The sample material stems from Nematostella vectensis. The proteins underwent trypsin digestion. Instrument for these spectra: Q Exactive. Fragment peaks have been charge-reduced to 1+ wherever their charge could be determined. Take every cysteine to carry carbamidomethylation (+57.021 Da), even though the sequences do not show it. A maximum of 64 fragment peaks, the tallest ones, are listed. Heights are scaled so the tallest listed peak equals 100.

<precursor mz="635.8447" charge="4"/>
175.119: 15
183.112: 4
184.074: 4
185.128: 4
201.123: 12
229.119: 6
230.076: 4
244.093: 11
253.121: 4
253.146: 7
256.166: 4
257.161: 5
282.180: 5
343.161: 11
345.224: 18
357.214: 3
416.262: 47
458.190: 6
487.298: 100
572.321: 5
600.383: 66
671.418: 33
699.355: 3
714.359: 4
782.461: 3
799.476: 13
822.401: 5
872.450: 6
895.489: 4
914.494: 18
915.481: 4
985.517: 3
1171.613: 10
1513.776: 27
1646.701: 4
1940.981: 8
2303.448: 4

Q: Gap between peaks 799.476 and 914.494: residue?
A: A residue mass of 115.027, that of aspartate (D), matches the observed gap of 115.018.

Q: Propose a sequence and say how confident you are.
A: LSVGLEDTKDLINDLDQALAAAVR (99%)

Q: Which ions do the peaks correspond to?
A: 175.119 = y1 | 345.224 = y3 | 416.262 = y4 | 487.298 = y5 | 600.383 = y6 | 671.418 = y7 | 799.476 = y8 | 914.494 = y9 | 201.123 = b2 | 357.214 = b4 | 714.359 = b7 | 1171.613 = b11 | 1513.776 = b14 | 1940.981 = b18 | 257.161 = y2-NH3 | 782.461 = y8-NH3 | 183.112 = b2-H2O | 282.180 = b3-H2O | 185.128 = int. AL | 229.119 = int. DL | 230.076 = int. ND | 244.093 = int. DQ | 256.166 = int. ALA | 343.161 = int. IND | 458.190 = int. NDLD

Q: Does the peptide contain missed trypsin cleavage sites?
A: 1 missed, following K9.